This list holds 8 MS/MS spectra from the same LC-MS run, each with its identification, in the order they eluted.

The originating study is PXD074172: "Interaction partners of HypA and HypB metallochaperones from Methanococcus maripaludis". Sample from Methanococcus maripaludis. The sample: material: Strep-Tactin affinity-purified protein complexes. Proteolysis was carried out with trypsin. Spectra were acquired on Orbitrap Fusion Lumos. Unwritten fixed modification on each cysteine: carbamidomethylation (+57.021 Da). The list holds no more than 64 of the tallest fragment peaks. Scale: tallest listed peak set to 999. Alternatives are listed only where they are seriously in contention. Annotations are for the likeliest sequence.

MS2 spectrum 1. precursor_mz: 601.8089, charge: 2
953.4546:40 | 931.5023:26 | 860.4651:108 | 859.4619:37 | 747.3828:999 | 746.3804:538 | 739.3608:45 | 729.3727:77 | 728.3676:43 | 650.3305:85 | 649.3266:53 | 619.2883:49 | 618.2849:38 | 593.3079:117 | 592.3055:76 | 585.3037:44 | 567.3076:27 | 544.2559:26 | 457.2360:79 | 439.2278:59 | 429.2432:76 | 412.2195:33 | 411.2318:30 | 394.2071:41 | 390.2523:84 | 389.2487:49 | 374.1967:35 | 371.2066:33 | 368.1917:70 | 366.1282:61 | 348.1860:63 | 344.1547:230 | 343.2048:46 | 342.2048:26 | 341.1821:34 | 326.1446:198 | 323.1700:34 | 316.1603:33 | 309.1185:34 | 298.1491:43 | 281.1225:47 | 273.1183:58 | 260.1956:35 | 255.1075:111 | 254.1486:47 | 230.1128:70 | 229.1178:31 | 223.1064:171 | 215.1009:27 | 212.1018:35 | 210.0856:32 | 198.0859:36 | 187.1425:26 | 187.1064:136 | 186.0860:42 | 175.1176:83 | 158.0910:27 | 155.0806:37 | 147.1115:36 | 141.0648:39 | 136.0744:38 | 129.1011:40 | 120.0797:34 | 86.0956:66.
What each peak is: 147.1115 -> y1 | 348.1860 -> y4 | 592.3055 -> y6 | 649.3266 -> y7 | 746.3804 -> y8 | 859.4619 -> y9 | 186.0860 -> b3 | 273.1183 -> b4 | 344.1547 -> b5 | 457.2360 -> b6 | 129.1011 -> y1-H2O | 187.1064 -> y2-NH3 | 316.1603 -> y7-H2O++ | 728.3676 -> y8-H2O | 255.1075 -> b4-H2O | 326.1446 -> b5-H2O | 439.2278 -> b6-H2O | 158.0910 -> a3 | 429.2432 -> a6 | 212.1018 -> int. ASA-H2O | 230.1128 -> int. ASA | 86.0956 -> immonium L/I | 120.0797 -> immonium F
Rank 1: GGASAIPGPFGSGK
Confidence in the match: 99%
Could also be: none
Modified residues: none | Precursor mass error: -4.9 ppm | Bonds covered: 8 of 13

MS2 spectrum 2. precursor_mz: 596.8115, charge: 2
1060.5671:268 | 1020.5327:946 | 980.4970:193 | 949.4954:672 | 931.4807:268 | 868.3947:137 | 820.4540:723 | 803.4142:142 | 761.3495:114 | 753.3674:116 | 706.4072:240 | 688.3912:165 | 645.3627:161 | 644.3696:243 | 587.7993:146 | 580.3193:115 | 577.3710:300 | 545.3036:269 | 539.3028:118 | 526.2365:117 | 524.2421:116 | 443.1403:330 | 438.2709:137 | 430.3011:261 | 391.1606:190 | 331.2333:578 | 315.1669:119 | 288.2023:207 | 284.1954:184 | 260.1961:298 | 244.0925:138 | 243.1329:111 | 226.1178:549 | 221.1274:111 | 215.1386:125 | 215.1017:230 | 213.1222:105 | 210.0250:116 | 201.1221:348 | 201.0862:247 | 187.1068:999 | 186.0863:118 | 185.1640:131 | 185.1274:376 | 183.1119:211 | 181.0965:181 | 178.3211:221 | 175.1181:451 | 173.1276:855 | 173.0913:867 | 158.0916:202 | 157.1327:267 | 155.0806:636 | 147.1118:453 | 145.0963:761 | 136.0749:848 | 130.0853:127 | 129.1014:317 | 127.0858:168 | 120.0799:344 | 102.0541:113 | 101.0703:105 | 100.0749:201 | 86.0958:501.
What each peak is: 147.1118 -> y1 | 260.1961 -> y2 | 331.2333 -> y3 | 430.3011 -> y4 | 577.3710 -> y5 | 706.4072 -> y6 | 820.4540 -> y7 | 949.4954 -> y8 | 1020.5327 -> y9 | 173.0913 -> b2 | 129.1014 -> y1-H2O | 130.0853 -> y1-NH3 | 931.4807 -> y8-H2O | 155.0806 -> b2-H2O | 226.1178 -> b3-H2O | 145.0963 -> a2 | 157.1327 -> int. AL-CO | 185.1274 -> int. AL | 201.0862 -> int. AE | 244.0925 -> int. EN | 284.1954 -> int. VAL | 391.1606 -> int. NEF | 86.0958 -> immonium L/I | 102.0541 -> immonium E | 120.0799 -> immonium F
Rank 1: ATAENEFVALK
Confidence in the match: 85%
Could also be: anything else - 15%
Modified residues: none | Precursor mass error: -4.3 ppm | Bonds covered: 9 of 10

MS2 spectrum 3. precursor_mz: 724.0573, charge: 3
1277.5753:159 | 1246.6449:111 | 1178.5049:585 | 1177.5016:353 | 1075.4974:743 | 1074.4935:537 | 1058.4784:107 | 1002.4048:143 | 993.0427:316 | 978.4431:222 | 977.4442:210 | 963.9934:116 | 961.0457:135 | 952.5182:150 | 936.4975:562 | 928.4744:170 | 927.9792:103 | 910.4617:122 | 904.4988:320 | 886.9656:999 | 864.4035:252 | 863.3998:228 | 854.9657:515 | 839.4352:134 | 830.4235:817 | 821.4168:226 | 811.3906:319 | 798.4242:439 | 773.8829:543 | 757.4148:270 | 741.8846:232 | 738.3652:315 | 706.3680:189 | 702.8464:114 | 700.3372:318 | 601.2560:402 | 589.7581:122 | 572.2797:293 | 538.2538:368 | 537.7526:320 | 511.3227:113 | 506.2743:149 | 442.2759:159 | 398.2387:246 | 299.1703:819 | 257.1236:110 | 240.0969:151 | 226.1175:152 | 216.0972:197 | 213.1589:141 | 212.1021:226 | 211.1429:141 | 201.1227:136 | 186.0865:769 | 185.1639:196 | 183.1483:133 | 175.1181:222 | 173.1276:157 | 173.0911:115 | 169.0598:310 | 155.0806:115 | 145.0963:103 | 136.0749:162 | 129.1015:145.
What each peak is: 175.1181 -> y1 | 506.2743 -> y4 | 821.4168 -> y7 | 702.8464 -> y12++ | 738.3652 -> y13++ | 773.8829 -> y14++ | 830.4235 -> y15++ | 886.9656 -> y16++ | 936.4975 -> y17++ | 993.0427 -> y18++ | 186.0865 -> b2 | 299.1703 -> b3 | 398.2387 -> b4 | 511.3227 -> b5 | 442.2759 -> y4-CH4SO | 757.4148 -> y7-CH4SO | 706.3680 -> y13-CH4SO++ | 741.8846 -> y14-CH4SO++ | 798.4242 -> y15-CH4SO++ | 854.9657 -> y16-CH4SO++ | 904.4988 -> y17-CH4SO++ | 927.9792 -> y17-NH3++ | 961.0457 -> y18-CH4SO++ | 169.0598 -> b2-NH3 | 928.4744 -> y17-NH3++ M+1
Rank 1: GQLVILAATNRPDSIDM(ox)ALR
Confidence in the match: 99%
Could also be: none
Modified residues: oxidation on M17 | Precursor mass error: -3.5 ppm | Bonds covered: 10 of 19

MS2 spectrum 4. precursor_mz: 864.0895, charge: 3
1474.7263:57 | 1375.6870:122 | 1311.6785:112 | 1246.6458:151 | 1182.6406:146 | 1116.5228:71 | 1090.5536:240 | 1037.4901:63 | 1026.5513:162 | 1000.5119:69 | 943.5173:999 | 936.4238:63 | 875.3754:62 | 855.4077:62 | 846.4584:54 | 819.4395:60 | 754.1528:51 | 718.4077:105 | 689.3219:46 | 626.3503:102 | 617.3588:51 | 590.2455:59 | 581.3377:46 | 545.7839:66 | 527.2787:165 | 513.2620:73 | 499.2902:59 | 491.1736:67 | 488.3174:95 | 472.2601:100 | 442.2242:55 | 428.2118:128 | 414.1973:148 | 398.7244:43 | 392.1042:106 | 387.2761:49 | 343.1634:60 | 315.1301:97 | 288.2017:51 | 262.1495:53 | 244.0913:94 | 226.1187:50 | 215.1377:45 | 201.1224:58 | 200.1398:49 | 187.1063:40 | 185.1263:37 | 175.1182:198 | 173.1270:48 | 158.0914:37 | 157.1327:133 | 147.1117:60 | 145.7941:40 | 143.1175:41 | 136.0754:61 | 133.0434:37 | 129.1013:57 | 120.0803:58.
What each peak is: 175.1182 -> y1 | 288.2017 -> y2 | 387.2761 -> y3 | 488.3174 -> y4 | 617.3588 -> y5 | 718.4077 -> y6 | 846.4584 -> y7 | 943.5173 -> y8 | 472.2601 -> y8++ | 1090.5536 -> y9 | 545.7839 -> y9++ | 1246.6458 -> y11 | 1375.6870 -> y12 | 185.1263 -> b2 | 428.2118 -> b5 | 527.2787 -> b6 | 626.3503 -> b7 | 1116.5228 -> b11 | 158.0914 -> y1-NH3 | 1026.5513 -> y9-CH4SO | 1182.6406 -> y11-CH4SO | 1311.6785 -> y12-CH4SO | 157.1327 -> a2 | 173.1270 -> int. TV-CO | 201.1224 -> int. TV | 226.1187 -> int. PQ | 244.0913 -> int. DGA | 392.1042 -> int. CCA | 491.1736 -> int. VCCA | 133.0434 -> immonium C(cam)
Rank 1: AIDGAVVVCCAVEGVM(ox)PQTETVLR
Confidence in the match: 99%
Could also be: none
Modified residues: oxidation on M16 | Precursor mass error: -5.2 ppm | Bonds covered: 16 of 23

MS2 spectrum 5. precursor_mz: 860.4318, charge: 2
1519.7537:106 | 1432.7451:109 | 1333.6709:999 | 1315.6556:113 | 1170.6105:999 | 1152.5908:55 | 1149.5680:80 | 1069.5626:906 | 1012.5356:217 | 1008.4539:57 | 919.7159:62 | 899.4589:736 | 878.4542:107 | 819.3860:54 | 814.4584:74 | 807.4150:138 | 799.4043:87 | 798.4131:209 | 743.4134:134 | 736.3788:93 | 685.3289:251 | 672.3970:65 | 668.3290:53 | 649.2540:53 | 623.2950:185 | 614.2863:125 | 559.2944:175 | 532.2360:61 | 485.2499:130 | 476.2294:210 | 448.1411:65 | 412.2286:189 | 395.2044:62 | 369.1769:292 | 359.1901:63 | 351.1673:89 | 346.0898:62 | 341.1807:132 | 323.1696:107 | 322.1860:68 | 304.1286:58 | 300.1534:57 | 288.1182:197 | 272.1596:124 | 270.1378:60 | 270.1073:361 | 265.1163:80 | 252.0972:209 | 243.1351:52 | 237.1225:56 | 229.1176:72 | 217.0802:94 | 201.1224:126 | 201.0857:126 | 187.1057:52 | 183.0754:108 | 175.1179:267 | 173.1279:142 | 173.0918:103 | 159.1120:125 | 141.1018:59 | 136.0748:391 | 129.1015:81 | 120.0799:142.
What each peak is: 175.1179 -> y1 | 322.1860 -> y2 | 485.2499 -> y3 | 614.2863 -> y4 | 685.3289 -> y5 | 798.4131 -> y6 | 899.4589 -> y7 | 1012.5356 -> y8 | 1069.5626 -> y9 | 1170.6105 -> y10 | 1333.6709 -> y11 | 1432.7451 -> y12 | 1519.7537 -> y13 | 201.0857 -> b2 | 288.1182 -> b3 | 1152.5908 -> y10-H2O | 1315.6556 -> y11-H2O | 183.0754 -> b2-H2O | 270.1073 -> b3-H2O | 369.1769 -> b4-H2O | 532.2360 -> b5-H2O | 173.0918 -> a2 | 159.1120 -> int. SV-CO | 187.1057 -> int. SV | 237.1225 -> int. YT-CO | 265.1163 -> int. YT | 272.1596 -> int. TGI | 120.0799 -> immonium F | 136.0748 -> immonium Y
Rank 1: EASVYTGITIAEYFR
Confidence in the match: 99%
Could also be: none
Modified residues: none | Precursor mass error: -1.5 ppm | Bonds covered: 13 of 14

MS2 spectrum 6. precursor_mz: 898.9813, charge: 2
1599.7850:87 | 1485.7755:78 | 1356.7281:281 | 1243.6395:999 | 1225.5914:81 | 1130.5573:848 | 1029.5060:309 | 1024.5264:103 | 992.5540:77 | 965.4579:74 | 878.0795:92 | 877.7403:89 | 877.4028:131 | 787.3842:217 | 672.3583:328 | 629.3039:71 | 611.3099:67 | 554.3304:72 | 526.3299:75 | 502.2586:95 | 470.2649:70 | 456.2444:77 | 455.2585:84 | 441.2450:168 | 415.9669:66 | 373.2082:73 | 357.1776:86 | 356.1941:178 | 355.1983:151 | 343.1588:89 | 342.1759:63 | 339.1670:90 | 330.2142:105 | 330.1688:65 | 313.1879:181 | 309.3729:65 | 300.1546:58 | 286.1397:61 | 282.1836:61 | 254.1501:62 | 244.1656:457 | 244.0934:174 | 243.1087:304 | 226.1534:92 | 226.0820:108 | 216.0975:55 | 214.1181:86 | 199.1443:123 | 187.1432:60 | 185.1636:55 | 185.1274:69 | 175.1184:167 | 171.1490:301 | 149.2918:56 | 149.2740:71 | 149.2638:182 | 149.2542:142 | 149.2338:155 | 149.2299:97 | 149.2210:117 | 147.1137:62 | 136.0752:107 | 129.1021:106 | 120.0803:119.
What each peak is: 147.1137 -> y1 | 244.1656 -> y2 | 373.2082 -> y3 | 672.3583 -> y6 | 787.3842 -> y7 | 1029.5060 -> y9 | 1130.5573 -> y10 | 1243.6395 -> y11 | 1356.7281 -> y12 | 199.1443 -> b2 | 313.1879 -> b3 | 441.2450 -> b4 | 554.3304 -> b5 | 129.1021 -> y1-H2O | 226.1534 -> y2-H2O | 355.1983 -> y3-H2O | 171.1490 -> a2 | 214.1181 -> int. VN | 243.1087 -> int. NQ | 286.1397 -> int. LDG | 300.1546 -> int. GLE | 342.1759 -> int. VNQ | 356.1941 -> int. NQL | 455.2585 -> int. VNQL
Rank 1: VVNQLLTELDGLEEPK
Confidence in the match: 99%
Could also be: none
Modified residues: none | Precursor mass error: -4.8 ppm | Bonds covered: 11 of 15

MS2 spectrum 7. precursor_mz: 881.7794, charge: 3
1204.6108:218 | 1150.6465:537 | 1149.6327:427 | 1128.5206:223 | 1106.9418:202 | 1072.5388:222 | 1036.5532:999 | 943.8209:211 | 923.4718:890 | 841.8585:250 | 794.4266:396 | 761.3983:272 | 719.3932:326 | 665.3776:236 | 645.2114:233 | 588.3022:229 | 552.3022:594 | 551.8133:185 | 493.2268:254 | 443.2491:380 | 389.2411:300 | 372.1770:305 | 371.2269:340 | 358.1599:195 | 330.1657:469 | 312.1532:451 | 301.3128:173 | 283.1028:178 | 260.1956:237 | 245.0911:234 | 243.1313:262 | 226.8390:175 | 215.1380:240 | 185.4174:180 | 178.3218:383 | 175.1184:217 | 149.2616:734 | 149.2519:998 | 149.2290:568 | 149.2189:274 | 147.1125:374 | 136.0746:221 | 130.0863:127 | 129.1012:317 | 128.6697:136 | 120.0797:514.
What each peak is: 147.1125 -> y1 | 260.1956 -> y2 | 389.2411 -> y3 | 552.3022 -> y4 | 665.3776 -> y5 | 794.4266 -> y6 | 923.4718 -> y7 | 1036.5532 -> y8 | 1149.6327 -> y9 | 330.1657 -> b3 | 443.2491 -> b4 | 719.3932 -> b6 | 129.1012 -> y1-H2O | 130.0863 -> y1-NH3 | 371.2269 -> y3-H2O | 312.1532 -> b3-H2O | 588.3022 -> b5-H2O | 215.1380 -> int. EL-CO | 243.1313 -> int. EL | 372.1770 -> int. IEE | 493.2268 -> int. SELY | 136.0746 -> immonium Y
Rank 1: ISELYIDPM(ox)SSEIIIEELYELK
Confidence in the match: 99%
Could also be: none
Modified residues: oxidation on M9 | Precursor mass error: -4.7 ppm | Bonds covered: 12 of 21

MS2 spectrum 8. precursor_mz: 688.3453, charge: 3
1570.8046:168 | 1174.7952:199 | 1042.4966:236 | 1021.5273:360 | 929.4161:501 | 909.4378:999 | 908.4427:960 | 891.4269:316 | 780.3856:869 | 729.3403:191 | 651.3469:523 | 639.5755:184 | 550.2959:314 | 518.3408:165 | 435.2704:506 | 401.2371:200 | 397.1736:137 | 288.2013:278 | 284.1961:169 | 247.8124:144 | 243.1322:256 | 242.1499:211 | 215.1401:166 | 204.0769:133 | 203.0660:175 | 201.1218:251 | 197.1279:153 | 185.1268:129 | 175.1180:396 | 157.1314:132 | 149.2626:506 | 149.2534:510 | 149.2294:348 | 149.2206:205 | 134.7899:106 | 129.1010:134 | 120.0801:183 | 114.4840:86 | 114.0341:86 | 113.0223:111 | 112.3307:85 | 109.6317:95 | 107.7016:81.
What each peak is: 175.1180 -> y1 | 288.2013 -> y2 | 435.2704 -> y3 | 550.2959 -> y4 | 651.3469 -> y5 | 780.3856 -> y6 | 908.4427 -> y7 | 1021.5273 -> y8 | 203.0660 -> b2 | 729.3403 -> b7 | 929.4161 -> b9 | 1042.4966 -> b10 | 157.1314 -> int. AL-CO | 185.1268 -> int. AL | 215.1401 -> int. LE-CO | 242.1499 -> int. IQ | 243.1322 -> int. LE | 120.0801 -> immonium F
Rank 1: SDLEANVEALIQETDFLR
Confidence in the match: 99%
Could also be: none
Modified residues: none | Precursor mass error: -3.8 ppm | Bonds covered: 11 of 17